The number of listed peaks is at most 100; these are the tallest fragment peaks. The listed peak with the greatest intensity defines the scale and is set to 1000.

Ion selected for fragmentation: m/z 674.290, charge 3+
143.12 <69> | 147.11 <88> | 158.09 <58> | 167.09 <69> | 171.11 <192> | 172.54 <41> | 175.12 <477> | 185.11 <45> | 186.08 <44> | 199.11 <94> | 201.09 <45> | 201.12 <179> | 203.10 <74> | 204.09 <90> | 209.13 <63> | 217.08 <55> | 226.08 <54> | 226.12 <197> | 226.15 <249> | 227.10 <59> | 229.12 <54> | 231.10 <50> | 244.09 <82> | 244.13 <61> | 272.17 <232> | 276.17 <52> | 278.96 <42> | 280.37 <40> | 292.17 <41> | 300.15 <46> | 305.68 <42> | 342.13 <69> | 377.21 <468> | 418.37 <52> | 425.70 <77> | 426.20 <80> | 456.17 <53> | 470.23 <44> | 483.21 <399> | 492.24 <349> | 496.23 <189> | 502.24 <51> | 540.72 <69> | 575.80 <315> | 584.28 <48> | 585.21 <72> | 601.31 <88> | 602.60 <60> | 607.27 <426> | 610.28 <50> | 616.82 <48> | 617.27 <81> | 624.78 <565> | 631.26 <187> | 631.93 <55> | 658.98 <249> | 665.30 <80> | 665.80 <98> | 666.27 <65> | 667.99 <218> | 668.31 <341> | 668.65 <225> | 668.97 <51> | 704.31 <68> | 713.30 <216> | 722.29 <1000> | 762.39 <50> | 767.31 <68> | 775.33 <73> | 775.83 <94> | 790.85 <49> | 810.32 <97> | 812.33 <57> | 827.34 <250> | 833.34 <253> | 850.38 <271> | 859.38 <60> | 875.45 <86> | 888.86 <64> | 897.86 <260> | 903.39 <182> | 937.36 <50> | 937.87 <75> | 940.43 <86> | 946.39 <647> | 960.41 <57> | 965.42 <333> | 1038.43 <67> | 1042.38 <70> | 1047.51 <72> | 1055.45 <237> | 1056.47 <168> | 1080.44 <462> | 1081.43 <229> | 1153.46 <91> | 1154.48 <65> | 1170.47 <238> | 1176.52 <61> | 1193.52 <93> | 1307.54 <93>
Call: KPEDNENLDDKDDDTTR isolated at M+1
How sure: 90%
Modifications: none
Bond coverage: 16 of 16
From protein: AT-rich interactive domain-containing protein 4B (ARID4B, Q4LE39)
Protein positions: 493-509
Measured neutral mass: 2019.848 Da (M+1 peak)
Peak labels: {"y6": 722.29, "y16++": 946.39, "y1": 175.12, "y3": 377.21, "y9": 1080.44, "y5": 607.27, "y8++": 483.21, "y4": 492.24, "y8": 965.42, "y7": 850.38, "y15++": 897.86, "y14++": 833.34, "b7": 827.34, "b2": 226.15, "b9": 1055.45, "b6": 713.30, "y16+++": 631.26, "internal LD-CO": 201.12, "b7-NH3": 810.32, "y13++": 775.83, "y10": 1193.52, "b10-NH3": 1153.46, "b8": 940.43, "internal NE": 244.09, "y7++ isotope": 426.20, "y7++": 425.70, "y16-NH3++": 937.87, "internal TT": 203.10, "internal PEDNE": 585.21, "internal PED": 342.13, "y9++": 540.72, "y13-NH3++": 767.31, "b9-NH3": 1038.43, "y15-H2O++": 888.86, "b2-NH3": 209.13, "internal DK": 244.13, "y10-NH3": 1176.52, "b4-NH3++": 227.10, "y1-NH3": 158.09, "internal DT": 217.08, "internal LD": 229.12, "internal NE-H2O": 226.08, "internal PEDN": 456.17, "y2": 276.17, "b5": 584.28, "b4": 470.23}

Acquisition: Sample origin: Homo sapiens. Conditions of this sample: strain: OVISE; material: cultured cells; genotype: ARID1A mutant with tet-inducible wild-type ARID1A; treatment: doxycycline (ARID1A induction); dose: 1 µg/ml; time: 96 h; medium: RPMI 1640 with 10% fetal calf serum. Proteolysis was carried out with trypsin. MS2 fragmentation method: HCD.